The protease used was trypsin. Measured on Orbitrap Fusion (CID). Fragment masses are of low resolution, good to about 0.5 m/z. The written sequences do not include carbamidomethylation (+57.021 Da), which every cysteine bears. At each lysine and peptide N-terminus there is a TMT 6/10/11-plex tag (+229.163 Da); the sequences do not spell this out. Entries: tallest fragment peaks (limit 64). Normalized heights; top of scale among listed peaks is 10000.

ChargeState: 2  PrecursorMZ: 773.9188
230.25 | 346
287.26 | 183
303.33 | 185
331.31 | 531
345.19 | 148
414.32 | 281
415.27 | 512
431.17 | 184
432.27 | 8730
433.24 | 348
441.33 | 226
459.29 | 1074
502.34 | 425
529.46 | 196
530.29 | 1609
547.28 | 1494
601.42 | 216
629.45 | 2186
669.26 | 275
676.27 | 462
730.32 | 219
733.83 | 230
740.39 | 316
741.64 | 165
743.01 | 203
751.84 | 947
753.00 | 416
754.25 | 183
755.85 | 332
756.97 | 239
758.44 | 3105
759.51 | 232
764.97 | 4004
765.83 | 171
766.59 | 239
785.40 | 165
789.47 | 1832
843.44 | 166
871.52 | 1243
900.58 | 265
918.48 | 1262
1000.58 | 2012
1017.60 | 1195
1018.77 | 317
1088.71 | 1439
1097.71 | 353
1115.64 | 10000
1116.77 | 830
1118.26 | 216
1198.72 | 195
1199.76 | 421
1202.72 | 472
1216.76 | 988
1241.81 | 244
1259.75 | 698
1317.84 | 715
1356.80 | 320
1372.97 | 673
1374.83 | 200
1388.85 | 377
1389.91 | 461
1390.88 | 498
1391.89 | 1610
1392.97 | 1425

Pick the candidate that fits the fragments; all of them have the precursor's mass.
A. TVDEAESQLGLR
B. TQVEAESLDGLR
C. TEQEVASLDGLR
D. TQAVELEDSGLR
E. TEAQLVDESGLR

(D)
b and y ions with a match: 6 for A, 11 for B, 7 for C, 20 for D and 10 for E.

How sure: confident, 99%
Annotation:
303.33: a(1)
331.31: b(1)
345.19: y(3)
414.32: y(4)-H2O
415.27: y(4)-NH3
432.27: y(4)
433.24: y(4) isotope
441.33: b(2)-H2O
459.29: b(2)
502.34: a(3)
530.29: b(3) or y(5)-NH3
547.28: y(5)
601.42: a(4)
629.45: b(4)
676.27: y(6)
740.39: b(5)-H2O
758.44: b(5)
759.51: b(5) isotope
764.97: parent-H2O++
789.47: y(7)
871.52: b(6)
900.58: y(8)-H2O
918.48: y(8)
1000.58: b(7)
1017.60: y(9)
1018.77: y(9) isotope
1088.71: y(10)
1097.71: b(8)-H2O
1115.64: b(8)
1116.77: b(8) isotope
1198.72: y(11)-H2O
1202.72: b(9)
1216.76: y(11)
1241.81: b(10)-H2O
1259.75: b(10)